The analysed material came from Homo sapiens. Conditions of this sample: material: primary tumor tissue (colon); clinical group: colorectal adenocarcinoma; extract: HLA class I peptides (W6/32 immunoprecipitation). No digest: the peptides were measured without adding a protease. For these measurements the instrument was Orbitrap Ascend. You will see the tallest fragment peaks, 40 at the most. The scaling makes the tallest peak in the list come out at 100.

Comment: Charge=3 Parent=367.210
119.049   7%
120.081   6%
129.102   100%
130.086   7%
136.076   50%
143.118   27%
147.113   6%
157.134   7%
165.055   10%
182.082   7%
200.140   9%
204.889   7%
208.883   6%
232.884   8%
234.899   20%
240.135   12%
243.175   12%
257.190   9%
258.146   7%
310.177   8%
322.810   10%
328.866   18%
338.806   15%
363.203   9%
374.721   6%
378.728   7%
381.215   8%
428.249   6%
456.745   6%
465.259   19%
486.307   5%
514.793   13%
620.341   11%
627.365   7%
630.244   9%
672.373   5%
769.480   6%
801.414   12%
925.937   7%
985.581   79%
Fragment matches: 136.076 = imm(Y); 143.118 = a2; 182.082 = y1; 310.177 = y2; 363.203 = y3-18; 381.215 = y3; 428.249 = b4; 456.745 = y7-17(2+); 465.259 = y7(2+); 514.793 = y8(2+); 672.373 = y5; 801.414 = y6
Best candidate: AVKEKYAKY
Confidence: high
Monoisotopic mass: 1098.6073 Da; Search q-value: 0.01; Protein match: Small ribosomal subunit protein uS7 (RPS5, P46782); Protein's organism: Homo sapiens; Observed mass: 1098.608 Da; Residues the ladder does not order: K5-Y6